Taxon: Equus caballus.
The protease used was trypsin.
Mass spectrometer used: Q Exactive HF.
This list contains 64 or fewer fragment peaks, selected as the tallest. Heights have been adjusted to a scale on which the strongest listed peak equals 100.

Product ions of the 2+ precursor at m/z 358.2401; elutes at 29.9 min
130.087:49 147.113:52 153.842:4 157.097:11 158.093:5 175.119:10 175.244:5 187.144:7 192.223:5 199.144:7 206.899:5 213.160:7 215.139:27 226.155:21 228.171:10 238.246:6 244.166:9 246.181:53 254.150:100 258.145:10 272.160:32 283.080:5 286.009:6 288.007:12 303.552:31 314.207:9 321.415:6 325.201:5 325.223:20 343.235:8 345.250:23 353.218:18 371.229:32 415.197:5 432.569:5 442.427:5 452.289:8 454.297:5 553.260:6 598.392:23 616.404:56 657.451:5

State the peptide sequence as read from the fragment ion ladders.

For precursor m/z 358.2401 and charge 2+: neutral mass 714.466 Da.

Take water plus a proton (19.018) as the start and read the y series from the C-terminus:
y1 147.113: +128.095 = K
y2 246.181: +99.068 = V
y3 345.250: +99.069 = V
y ion 616.404: +271.154 = an unassigned stretch
From the final y ion to the full peptide (MH+): 99.07 = V

b-ion ladder, read starting at the N-terminus, from a single proton (1.007):
b ion 157.097: +156.090 = a mass that would fit R, or G + V
b ion 258.145: +101.048 = T
b ion 371.229: +113.084 = L/I
(MH+ - H2O) less the final b ion: 326.23 = an unassigned stretch

The complement of y 616.404 lies 57.02 from b 157.097: G

Matched to VGTLVVK, 714.464 Da calc. These steps cannot tell L from I.

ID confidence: 99%
Peak labels:
- 130.087: y1-NH3
- 147.113: y1
- 157.097: b2
- 187.144: internal TL-CO
- 199.144: internal VV
- 213.160: internal LV
- 215.139: internal TL
- 228.171: y2-H2O
- 246.181: y2
- 254.150: internal GTL-H2O
- 258.145: b3
- 272.160: internal GTL
- 314.207: internal TLV
- 343.235: a4
- 345.250: y3
- 353.218: b4-H2O
- 371.229: b4
- 452.289: b5-H2O
- 598.392: y6-H2O
- 616.404: y6